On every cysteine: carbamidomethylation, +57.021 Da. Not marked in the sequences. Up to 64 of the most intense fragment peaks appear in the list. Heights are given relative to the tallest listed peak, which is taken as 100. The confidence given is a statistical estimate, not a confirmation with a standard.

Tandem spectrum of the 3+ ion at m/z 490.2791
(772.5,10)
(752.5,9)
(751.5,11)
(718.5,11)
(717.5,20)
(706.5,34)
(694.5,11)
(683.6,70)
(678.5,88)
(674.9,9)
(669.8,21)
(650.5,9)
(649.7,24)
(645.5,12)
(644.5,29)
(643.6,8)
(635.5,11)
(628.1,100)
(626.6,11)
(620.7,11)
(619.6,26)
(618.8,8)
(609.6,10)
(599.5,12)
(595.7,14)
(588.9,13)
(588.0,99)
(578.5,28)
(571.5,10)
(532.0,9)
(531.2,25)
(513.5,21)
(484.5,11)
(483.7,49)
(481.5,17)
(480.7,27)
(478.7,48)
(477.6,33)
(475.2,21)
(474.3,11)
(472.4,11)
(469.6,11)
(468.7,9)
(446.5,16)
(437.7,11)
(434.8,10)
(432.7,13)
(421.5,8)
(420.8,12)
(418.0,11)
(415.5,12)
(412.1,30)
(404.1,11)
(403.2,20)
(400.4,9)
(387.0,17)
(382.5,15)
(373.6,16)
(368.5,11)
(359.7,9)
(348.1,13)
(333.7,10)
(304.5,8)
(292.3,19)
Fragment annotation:
b7++ 382.5
y6++ 418.0
b8++ 446.5
y7++ 474.3
y9++ 571.5
b10++ 609.6
y10++ 628.1
b6 635.5
y11++ 678.5
y5 706.5
Ranked matches: {"LTLHGLQQYYVK[Label:13C(6)]": "high, 99%"}
Error: -1.8 ppm; Cleavages seen: 8 of 11; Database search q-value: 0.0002; Neutral mass: 1467.815 Da; Residues the ladder does not order: H4-G5, V11-K12

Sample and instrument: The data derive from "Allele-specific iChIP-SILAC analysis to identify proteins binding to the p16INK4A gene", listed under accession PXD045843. The sample analysed here came from Homo sapiens. Recorded for this sample: strain: HCT116; material: cells; treatment: anti-FLAG immunoprecipitation (iChIP of p16INK4A locus). Proteins were subjected to digestion with trypsin. The peptide ions were fragmented by CID; the mass spectrometer was LTQ Orbitrap Velos. Low-resolution MS/MS; allow 0.5 m/z on fragment masses.